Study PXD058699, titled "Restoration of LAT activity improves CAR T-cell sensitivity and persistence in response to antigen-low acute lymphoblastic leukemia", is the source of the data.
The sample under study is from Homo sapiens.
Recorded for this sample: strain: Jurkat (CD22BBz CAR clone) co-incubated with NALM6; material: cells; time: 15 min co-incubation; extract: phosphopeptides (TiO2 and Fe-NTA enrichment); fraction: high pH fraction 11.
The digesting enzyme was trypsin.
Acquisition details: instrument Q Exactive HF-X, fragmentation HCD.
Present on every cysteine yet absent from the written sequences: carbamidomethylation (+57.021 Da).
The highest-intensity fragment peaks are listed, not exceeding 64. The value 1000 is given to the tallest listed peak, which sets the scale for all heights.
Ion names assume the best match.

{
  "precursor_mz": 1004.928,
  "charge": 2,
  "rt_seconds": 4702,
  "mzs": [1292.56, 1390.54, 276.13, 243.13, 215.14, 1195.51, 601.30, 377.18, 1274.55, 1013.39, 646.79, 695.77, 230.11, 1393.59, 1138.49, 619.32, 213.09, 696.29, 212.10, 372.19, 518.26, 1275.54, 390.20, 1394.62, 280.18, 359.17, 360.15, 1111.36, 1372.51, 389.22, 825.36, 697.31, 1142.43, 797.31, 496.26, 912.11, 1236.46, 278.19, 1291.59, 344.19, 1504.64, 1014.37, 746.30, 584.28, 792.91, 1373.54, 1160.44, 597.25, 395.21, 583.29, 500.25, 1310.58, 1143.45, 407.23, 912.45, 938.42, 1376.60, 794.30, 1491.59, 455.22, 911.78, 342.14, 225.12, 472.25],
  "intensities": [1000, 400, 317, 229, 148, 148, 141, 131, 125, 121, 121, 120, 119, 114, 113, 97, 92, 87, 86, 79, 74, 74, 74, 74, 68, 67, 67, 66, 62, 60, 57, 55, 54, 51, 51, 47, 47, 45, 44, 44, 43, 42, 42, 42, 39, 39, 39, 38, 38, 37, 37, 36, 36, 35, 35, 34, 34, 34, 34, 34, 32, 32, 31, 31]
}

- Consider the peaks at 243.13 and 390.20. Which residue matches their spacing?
  The observed gap, 147.07, agrees with the residue mass of phenylalanine (F), 147.07.

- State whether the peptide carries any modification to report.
  Yes, as follows: phosphorylation on S12 and a SILAC label on K17.

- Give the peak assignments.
  280.18 [y2 +EK[Label:2H(4)]] | 395.21 [y3 +D] | 496.26 [y4 +T] | 794.30 [y6 +S[Phospho]M] | 1236.46 [y10] | 1390.54 [y12 +PG] | 695.77 [y12(2+)] | 1491.59 [y13 +T] | 746.30 [y13(2+)] | 243.13 [b2 +EL] | 390.20 [b3 +F] | 518.26 [b4 +Q] | 619.32 [b5 +T] | 825.36 [y7-98] | 1138.49 [y10-98] | 1195.51 [y11-98] | 1292.56 [y12-98] | 646.79 [y12-98(2+)] | 697.31 [y13-98(2+)] | 225.12 [b2-18] | 372.19 [b3-18] | 500.25 [b4-18] | 601.30 [b5-18] | 215.14 [a2] | 212.10 [internal QT-18] | 230.11 [internal QT] | 276.13 [internal FQ] | 359.17 [internal FQT-18] | 377.18 [internal FQT] | 389.22 [internal LFQ] | 597.25 [internal PGPSEE]

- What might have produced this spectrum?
  * ELFQTPGPSEES[Phospho]MTDEK[Label:2H(4)] | 0.95